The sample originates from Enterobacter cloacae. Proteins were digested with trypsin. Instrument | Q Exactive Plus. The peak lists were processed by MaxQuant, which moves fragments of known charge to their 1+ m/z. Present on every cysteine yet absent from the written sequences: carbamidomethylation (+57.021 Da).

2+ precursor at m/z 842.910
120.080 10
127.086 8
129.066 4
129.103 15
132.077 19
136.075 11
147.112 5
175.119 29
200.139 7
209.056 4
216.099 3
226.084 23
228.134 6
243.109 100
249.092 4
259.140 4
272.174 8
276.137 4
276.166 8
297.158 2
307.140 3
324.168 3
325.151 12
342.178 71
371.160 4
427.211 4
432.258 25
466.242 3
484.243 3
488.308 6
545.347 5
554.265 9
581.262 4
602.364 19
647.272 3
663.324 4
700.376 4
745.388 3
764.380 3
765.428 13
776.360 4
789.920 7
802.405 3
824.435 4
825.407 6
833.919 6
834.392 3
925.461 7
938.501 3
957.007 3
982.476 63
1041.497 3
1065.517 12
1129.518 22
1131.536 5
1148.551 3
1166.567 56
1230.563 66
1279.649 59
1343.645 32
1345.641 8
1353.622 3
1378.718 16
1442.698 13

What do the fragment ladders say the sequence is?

For the precursor at m/z 842.910 in charge state 2+, the neutral mass is 1683.805 Da.

Here is the y series, read from the C-terminus and starting from water plus a proton (19.018):
y1 175.119: +156.101 = R
y2 276.166: +101.047 = T
y? 432.258: +156.092 = possibly R, or G + V
y? 545.347: +113.089 = L/I
y? 602.364: +57.017 = G
y? 765.428: +163.064 = Y
y? 925.461: +160.033 = C(+57.02)
y? 982.476: +57.015 = G
y? 1129.518: +147.042 = M(+15.99)
y? 1230.563: +101.045 = T
y? 1343.645: +113.082 = L/I
Spacing between the final y ion and MH+: 341.17 = a gap that this step does not resolve

b-ion series, N-terminus onward, starting at 1.007 (a proton):
b2 243.109: +242.102 = possibly N + Q
b3 342.178: +99.069 = V

Sequence with mass gaps: <242.102>VLTM(ox)GCYGL<156.092>TR. Leu and Ile weigh the same, so both are written L.

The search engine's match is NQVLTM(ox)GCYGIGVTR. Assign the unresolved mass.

- NQ: calculated 242.102, observed 242.102
- GV: calculated 156.090, observed 156.092
Calculated mass 1683.807 Da; observed 1683.805 Da.

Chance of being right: 99%
Fragment ions: {"243.11": "b2", "342.18": "b3", "1230.56": "y11", "982.48": "y9", "1279.65": "y12-CH4SO", "1166.57": "y11-CH4SO", "1343.65": "y12", "175.12": "y1", "432.26": "y4", "226.08": "b2-NH3", "1129.52": "y10", "602.36": "y6", "1378.72": "y13-CH4SO", "765.43": "y7", "1065.52": "y10-CH4SO", "325.15": "b3-NH3", "136.08": "immonium Y", "276.17": "y2", "200.14": "QV-CO internal", "925.46": "y8", "228.13": "QV internal", "545.35": "y5", "259.14": "y2-NH3", "249.09": "TM(ox) internal", "663.32": "y12-H2O²⁺", "324.17": "b3-H2O", "834.39": "prec-NH3²⁺"}